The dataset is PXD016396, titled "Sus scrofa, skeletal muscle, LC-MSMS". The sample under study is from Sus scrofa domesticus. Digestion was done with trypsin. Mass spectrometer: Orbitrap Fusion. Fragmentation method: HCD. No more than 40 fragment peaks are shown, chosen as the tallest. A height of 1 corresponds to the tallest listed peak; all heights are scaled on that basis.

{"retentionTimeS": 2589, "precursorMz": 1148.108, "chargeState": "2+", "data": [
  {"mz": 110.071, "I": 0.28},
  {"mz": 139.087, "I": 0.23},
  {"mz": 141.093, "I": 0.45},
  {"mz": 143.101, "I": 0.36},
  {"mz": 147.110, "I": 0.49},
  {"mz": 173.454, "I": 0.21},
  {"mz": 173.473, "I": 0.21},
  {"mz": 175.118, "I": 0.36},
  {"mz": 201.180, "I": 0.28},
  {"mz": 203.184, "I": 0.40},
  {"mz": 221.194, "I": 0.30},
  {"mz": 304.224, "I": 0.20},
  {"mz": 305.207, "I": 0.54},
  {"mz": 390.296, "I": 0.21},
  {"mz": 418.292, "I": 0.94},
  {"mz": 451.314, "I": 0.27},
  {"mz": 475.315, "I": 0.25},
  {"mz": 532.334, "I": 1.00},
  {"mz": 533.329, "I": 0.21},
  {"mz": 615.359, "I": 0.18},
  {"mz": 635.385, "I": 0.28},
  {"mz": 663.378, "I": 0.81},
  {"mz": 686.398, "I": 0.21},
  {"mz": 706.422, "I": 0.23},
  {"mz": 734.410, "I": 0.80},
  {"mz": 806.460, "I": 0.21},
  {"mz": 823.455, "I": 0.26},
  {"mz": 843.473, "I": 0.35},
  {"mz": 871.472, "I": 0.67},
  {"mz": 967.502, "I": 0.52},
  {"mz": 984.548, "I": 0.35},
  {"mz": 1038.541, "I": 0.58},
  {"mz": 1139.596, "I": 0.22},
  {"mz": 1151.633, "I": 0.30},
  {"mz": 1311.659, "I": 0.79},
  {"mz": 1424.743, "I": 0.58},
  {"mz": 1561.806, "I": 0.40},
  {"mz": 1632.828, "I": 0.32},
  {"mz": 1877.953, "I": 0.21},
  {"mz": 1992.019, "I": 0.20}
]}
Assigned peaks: 175.118 = y1, 615.359 = y6, 686.398 = y7, 823.455 = y8, 967.502 = y10, 1038.541 = y11, 1151.633 = y12, 1311.659 = y13, 1424.743 = y14, 1561.806 = y15, 1632.828 = y16, 1877.953 = y18, 418.292 = b1, 532.334 = b2, 663.378 = b3, 734.410 = b4, 871.472 = b5, 984.548 = b6, 390.296 = a1, 635.385 = a3, 706.422 = a4, 843.473 = a5, 1139.596 = parent-NH3++, 110.071 = immonium H
Peptide: (itraq8)-INMAHLC(cam)IAGSHAVNGVAR
Match confidence: 0.99
Could also be: none
Mods: an iTRAQ 8-plex tag on the N-terminus and carbamidomethylation on C7
Cleavages seen: 13 of 18
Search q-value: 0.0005
Precursor neutral mass: 2294.201 Da